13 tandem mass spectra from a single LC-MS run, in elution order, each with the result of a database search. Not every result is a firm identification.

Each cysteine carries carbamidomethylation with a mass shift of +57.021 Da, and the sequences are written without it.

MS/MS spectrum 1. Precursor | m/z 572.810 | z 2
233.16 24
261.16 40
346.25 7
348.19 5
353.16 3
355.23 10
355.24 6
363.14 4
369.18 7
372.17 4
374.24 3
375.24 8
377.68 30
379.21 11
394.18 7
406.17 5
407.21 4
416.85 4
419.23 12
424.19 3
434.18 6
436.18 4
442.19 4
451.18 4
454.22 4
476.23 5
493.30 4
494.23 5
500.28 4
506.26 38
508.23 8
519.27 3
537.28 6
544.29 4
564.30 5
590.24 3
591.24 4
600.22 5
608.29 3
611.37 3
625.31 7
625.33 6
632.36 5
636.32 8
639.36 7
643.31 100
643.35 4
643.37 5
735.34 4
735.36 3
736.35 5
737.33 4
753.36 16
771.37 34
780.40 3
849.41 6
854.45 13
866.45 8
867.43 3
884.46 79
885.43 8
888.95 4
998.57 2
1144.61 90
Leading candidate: FLIQHSAGSGK (firm)
Monoisotopic mass: 1143.6037 Da | Matched intensity: 70% | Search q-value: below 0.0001 | Measured neutral mass: 1143.605 Da | Order not fixed by the main ion series: F1-L2, S6-A7, S9-K11
Annotated peaks: 233.16 -> a2; 261.16 -> b2; 346.25 -> a3; 348.19 -> y4; 353.16 -> internal QHS; 355.24 -> internal LIQ; 377.68 -> y8-NH3++; 424.19 -> internal QHSA; 506.26 -> y6; 564.30 -> prec-NH3++; 625.31 -> y7-H2O; 639.36 -> b5; 643.31 -> y7; 753.36 -> y8-H2O; 771.37 -> y8; 780.40 -> b7-NH3; 854.45 -> b8; 866.45 -> y9-H2O; 867.43 -> y9-NH3; 884.46 -> y9; 1144.61 -> prec

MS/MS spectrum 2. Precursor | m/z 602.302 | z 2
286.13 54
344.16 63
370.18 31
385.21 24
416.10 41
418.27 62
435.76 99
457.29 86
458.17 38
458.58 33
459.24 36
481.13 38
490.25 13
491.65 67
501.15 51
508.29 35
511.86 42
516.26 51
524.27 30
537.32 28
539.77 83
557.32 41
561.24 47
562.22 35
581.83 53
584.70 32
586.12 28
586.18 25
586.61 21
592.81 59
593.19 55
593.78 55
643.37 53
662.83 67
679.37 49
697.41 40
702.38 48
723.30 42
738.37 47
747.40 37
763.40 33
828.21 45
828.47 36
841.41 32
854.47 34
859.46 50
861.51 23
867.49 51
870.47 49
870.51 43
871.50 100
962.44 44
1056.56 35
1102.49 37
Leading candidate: M(ox)GENLWGRPK (good)
Monoisotopic mass: 1202.5866 Da | Matched intensity: 15% | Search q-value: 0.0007 | Measured neutral mass: 1202.589 Da | Order not fixed by the main ion series: G2-E3, N4-L5, G7-K10
Annotated peaks: 435.76 -> y7++; 457.29 -> y4; 561.24 -> b5; 643.37 -> y5; 870.51 -> y7; 1056.56 -> y9

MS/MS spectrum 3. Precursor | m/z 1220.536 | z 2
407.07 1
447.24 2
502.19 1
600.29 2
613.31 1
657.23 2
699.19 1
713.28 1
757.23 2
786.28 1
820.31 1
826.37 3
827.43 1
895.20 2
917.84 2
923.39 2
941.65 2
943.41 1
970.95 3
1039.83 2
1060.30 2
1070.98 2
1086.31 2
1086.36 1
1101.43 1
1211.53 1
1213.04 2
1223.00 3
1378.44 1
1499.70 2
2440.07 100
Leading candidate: GGGQSDPNLDCPGANLTDAGPPSDK (good)
Monoisotopic mass: 2439.0608 Da | Matched intensity: 77% | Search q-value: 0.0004 | Measured neutral mass: 2439.057 Da | Order not fixed by the main ion series: G1-Q4, S5-D6, P7-N8, P12-A19, G20-K25
Annotated peaks: 502.19 -> b6; 600.29 -> y6; 713.28 -> b8; 826.37 -> b9; 923.39 -> b10-H2O; 1070.98 -> y21++; 1101.43 -> b11; 1211.53 -> prec-H2O++; 1499.70 -> y15; 2440.07 -> prec

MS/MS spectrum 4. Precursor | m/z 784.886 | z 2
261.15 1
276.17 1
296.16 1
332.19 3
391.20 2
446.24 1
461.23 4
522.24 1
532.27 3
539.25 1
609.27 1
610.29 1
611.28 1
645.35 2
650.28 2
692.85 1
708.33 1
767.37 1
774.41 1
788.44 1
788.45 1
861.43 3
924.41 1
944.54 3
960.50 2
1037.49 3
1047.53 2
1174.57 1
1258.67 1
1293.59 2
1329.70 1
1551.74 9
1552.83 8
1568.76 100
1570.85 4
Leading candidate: KFDMSVSELAEANK (firm)
Monoisotopic mass: 1567.7552 Da | Matched intensity: 78% | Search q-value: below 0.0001 | Measured neutral mass: 1567.757 Da | Order not fixed by the main ion series: K1-F2, N13-K14
Annotated peaks: 261.15 -> y2; 276.17 -> b2; 332.19 -> y3; 391.20 -> b3; 461.23 -> y4; 522.24 -> b4; 532.27 -> y5; 609.27 -> b5; 610.29 -> b11-H2O++; 645.35 -> y6; 708.33 -> b6; 774.41 -> y7; 861.43 -> y8; 924.41 -> b8; 960.50 -> y9; 1037.49 -> b9; 1047.53 -> y10; 1293.59 -> y12; 1568.76 -> prec

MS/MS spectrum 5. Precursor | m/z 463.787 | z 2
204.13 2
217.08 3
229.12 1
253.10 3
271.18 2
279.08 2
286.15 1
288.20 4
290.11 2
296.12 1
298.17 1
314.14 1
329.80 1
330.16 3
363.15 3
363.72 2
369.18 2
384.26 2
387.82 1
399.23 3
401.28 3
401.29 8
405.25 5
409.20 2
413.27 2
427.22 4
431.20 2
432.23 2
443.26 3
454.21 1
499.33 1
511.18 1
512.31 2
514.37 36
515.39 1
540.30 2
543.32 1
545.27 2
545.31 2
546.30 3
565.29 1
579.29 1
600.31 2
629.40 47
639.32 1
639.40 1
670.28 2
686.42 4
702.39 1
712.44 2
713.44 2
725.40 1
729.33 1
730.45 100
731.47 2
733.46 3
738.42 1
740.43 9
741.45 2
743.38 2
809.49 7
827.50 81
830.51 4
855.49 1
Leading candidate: VPTDLIIR (firm)
Monoisotopic mass: 925.5597 Da | Matched intensity: 76% | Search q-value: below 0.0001 | Measured neutral mass: 925.559 Da | Order not fixed by the main ion series: I7-R8
Annotated peaks: 217.08 -> internal TD; 229.12 -> internal DL; 271.18 -> y2-NH3; 288.20 -> y2; 296.12 -> internal PTD-H2O; 298.17 -> b3; 314.14 -> internal PTD; 330.16 -> internal TDL; 384.26 -> y3-NH3; 401.29 -> y3; 405.25 -> y7-H2O++; 514.37 -> y4; 540.30 -> internal PTDLI; 629.40 -> y5; 712.44 -> y6-H2O; 730.45 -> y6; 809.49 -> y7-H2O; 827.50 -> y7

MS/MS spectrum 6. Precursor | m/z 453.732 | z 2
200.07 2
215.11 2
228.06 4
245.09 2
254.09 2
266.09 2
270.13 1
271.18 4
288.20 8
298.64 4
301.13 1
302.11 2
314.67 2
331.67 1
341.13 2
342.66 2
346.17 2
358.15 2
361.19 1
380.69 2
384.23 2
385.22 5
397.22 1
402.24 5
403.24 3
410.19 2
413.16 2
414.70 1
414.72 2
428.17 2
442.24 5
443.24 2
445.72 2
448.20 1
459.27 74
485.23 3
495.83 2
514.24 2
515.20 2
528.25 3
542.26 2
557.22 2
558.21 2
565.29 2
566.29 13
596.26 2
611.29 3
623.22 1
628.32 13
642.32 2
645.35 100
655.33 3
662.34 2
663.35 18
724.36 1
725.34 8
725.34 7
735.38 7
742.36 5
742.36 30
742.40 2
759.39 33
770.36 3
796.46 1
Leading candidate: FNWGNLR (firm)
Monoisotopic mass: 905.4508 Da | Matched intensity: 65% | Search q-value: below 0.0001 | Measured neutral mass: 905.449 Da | Order not fixed by the main ion series: L6-R7
Annotated peaks: 245.09 -> b2-NH3; 271.18 -> y2-NH3; 288.20 -> y2; 385.22 -> y3-NH3; 402.24 -> y3; 442.24 -> y4-NH3; 448.20 -> b3; 459.27 -> y4; 628.32 -> y5-NH3; 645.35 -> y5; 742.36 -> y6-NH3; 759.39 -> y6

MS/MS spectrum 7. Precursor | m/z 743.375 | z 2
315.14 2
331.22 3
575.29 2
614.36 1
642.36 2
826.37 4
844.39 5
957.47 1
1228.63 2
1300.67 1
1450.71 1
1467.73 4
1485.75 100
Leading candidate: WAGLTLPGDEDRR (firm)
Monoisotopic mass: 1484.7372 Da | Matched intensity: 91% | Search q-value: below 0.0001 | Measured neutral mass: 1484.735 Da | Order not fixed by the main ion series: W1-A2, L4-T5, P7-D9, E10-D11
Annotated peaks: 315.14 -> b3; 331.22 -> y2; 575.29 -> y4; 642.36 -> b6; 844.39 -> y7; 957.47 -> y8; 1228.63 -> y11; 1485.75 -> prec

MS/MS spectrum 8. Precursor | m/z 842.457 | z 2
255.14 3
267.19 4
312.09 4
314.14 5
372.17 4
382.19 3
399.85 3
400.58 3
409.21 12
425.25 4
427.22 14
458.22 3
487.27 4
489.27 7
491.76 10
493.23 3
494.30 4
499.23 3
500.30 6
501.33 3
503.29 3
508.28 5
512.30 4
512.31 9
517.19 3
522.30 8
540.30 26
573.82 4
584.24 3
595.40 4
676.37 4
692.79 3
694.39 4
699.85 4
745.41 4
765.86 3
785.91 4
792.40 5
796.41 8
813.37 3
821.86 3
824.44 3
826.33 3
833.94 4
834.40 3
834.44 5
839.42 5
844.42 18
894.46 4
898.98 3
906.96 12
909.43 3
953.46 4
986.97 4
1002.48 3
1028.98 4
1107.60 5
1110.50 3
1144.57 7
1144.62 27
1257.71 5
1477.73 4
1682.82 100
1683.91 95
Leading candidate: IPESLPGSAGYIAGVPR (tentative)
Measured neutral mass: 1682.899 Da
Annotated peaks: 255.14 -> y2-NH3; 409.21 -> b4-H2O; 427.22 -> b4; 522.30 -> b5-H2O; 540.30 -> b5; 676.37 -> b7-H2O; 785.91 -> y16++; 833.94 -> prec-NH3++; 834.44 -> b9-H2O; 1144.62 -> y12; 1257.71 -> y13; 1683.91 -> prec

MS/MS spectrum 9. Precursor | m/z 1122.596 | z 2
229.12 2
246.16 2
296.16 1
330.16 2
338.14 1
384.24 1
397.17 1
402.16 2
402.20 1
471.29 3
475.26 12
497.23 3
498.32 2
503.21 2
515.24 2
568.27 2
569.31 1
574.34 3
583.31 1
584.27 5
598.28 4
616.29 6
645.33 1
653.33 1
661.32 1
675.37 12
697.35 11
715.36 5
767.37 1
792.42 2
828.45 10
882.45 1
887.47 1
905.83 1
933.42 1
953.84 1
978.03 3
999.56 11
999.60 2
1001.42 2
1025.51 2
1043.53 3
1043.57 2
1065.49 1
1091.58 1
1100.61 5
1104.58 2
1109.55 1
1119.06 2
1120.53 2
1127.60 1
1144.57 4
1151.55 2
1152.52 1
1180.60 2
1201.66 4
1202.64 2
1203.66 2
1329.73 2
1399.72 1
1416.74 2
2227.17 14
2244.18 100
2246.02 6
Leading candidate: AGGTDITVLSQTTPNITVQTAR (firm)
Monoisotopic mass: 2243.1757 Da | Matched intensity: 70% | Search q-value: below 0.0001 | Measured neutral mass: 2243.177 Da | Order not fixed by the main ion series: A1-D5, P14-I16, Q19-T20, A21-R22
Annotated peaks: 246.16 -> y2; 402.16 -> b5; 475.26 -> y4; 497.23 -> b6-H2O; 515.24 -> b6; 574.34 -> y5; 598.28 -> b7-H2O; 616.29 -> b7; 675.37 -> y6; 697.35 -> b8-H2O; 715.36 -> b8; 828.45 -> b9; 999.56 -> y9; 1025.51 -> b11-H2O; 1043.53 -> b11; 1100.61 -> y10; 1144.57 -> b12; 1201.66 -> y11; 1329.73 -> y12; 1399.72 -> y13-NH3; 1416.74 -> y13; 2244.18 -> prec

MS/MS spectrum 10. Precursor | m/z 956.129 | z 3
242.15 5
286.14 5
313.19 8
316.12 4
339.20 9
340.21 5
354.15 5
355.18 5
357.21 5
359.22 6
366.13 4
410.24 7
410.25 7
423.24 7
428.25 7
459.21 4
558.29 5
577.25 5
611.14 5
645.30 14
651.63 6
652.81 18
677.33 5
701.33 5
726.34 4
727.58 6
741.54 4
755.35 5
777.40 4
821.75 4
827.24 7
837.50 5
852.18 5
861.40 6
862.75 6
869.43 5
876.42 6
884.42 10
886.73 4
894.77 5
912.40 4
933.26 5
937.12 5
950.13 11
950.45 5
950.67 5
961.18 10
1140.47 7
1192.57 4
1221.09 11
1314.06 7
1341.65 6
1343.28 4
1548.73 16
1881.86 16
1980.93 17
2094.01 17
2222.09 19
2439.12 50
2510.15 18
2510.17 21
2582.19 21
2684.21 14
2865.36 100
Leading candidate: ALTAAGCQLVDFAPFPDHGAYSESTLK (good)
Monoisotopic mass: 2865.3643 Da | Matched intensity: 40% | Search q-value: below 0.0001 | Measured neutral mass: 2865.365 Da | Order not fixed by the main ion series: A1-L2, T3-A4, G6-C7, D11-A13, P16-K27
Annotated peaks: 339.20 -> b4-H2O; 357.21 -> b4; 410.24 -> b5-H2O; 428.25 -> b5; 645.30 -> b7; 652.81 -> y12++; 726.34 -> y13++; 755.35 -> b8-H2O; 869.43 -> b9-NH3; 950.13 -> prec-H2O+++; 950.45 -> prec-NH3+++; 1341.65 -> y25++; 1548.73 -> y14; 1881.86 -> y17; 1980.93 -> y18; 2094.01 -> y19; 2222.09 -> y20; 2439.12 -> y22; 2510.17 -> y23

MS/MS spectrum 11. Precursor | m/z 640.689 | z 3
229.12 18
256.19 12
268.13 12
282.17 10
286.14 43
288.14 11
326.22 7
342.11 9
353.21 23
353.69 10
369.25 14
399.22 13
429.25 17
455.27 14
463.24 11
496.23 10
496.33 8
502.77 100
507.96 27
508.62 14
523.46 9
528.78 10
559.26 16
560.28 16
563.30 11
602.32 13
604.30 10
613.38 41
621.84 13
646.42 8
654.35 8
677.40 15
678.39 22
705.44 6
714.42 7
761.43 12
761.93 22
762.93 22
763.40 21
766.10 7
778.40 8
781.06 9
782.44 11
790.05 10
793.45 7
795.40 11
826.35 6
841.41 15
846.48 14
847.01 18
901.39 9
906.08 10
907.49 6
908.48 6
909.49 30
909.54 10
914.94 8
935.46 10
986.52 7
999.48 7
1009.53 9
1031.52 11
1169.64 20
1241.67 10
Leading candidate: DLGIPAIAIFPHIDGSRK (good)
Monoisotopic mass: 1919.0629 Da | Matched intensity: 21% | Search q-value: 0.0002 | Measured neutral mass: 1919.045 Da | Order not fixed by the main ion series: D1-L2, P5-A8, P11-K18
Annotated peaks: 229.12 -> b2; 268.13 -> b3-H2O; 286.14 -> b3; 399.22 -> b4; 429.25 -> internal AIFP; 528.78 -> y9++; 761.43 -> y14++; 795.40 -> y7-NH3; 846.48 -> y16++; 909.49 -> y8; 1169.64 -> y10

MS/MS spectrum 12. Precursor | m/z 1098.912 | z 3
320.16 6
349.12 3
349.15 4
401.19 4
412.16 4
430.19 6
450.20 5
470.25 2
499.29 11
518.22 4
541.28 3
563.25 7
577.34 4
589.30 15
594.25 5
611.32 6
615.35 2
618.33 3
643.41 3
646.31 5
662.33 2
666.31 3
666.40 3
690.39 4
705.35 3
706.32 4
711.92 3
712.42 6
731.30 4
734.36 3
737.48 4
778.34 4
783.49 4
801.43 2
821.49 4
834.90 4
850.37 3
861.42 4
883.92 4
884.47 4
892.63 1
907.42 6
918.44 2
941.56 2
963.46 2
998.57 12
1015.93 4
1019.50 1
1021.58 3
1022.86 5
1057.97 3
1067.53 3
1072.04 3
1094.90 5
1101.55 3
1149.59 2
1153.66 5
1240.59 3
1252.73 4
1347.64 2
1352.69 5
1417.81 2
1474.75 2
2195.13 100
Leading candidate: VLPCATYLTGQYGLNDLYVGVPVVIGAGGAEK (tentative)
Measured neutral mass: 3293.714 Da
Annotated peaks: 470.25 -> b4; 499.29 -> y11++; 541.28 -> b5; 577.34 -> y13++; 589.30 -> y7; 801.43 -> y9; 1153.66 -> y13; 1252.73 -> y14

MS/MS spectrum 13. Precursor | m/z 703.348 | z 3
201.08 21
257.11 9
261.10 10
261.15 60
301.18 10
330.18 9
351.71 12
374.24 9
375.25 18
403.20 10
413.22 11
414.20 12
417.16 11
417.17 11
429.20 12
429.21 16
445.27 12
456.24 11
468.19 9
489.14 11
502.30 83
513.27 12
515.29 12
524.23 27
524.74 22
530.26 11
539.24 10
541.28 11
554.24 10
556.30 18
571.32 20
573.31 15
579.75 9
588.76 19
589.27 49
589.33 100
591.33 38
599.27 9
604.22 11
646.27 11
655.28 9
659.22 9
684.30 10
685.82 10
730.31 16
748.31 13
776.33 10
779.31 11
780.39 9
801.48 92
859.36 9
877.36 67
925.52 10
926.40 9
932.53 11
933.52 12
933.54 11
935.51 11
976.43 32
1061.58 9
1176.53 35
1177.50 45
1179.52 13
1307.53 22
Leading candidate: VTDEATMEVAEMVLSGAINK (firm)
Monoisotopic mass: 2107.0177 Da | Matched intensity: 49% | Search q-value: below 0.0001 | Measured neutral mass: 2107.022 Da | Order not fixed by the main ion series: V1-M7, N19-K20
Annotated peaks: 261.15 -> y2; 351.71 -> y7++; 374.24 -> y3; 429.20 -> internal EVAE; 445.27 -> y4; 502.30 -> y5; 571.32 -> y6-H2O; 589.33 -> y6; 599.27 -> b6-H2O; 730.31 -> b7-H2O; 748.31 -> b7; 801.48 -> y8; 859.36 -> b8-H2O; 877.36 -> b8; 932.53 -> y9; 976.43 -> b9; 1061.58 -> y10; 1176.53 -> b11; 1307.53 -> b12

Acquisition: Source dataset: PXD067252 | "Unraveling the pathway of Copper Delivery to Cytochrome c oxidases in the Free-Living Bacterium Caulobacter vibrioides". Sample from Caulobacter vibrioides NA1000. Recorded for this sample: strain: NA1000; material: whole cells. Cleavage enzyme: trypsin. The peptides were measured on timsTOF Pro.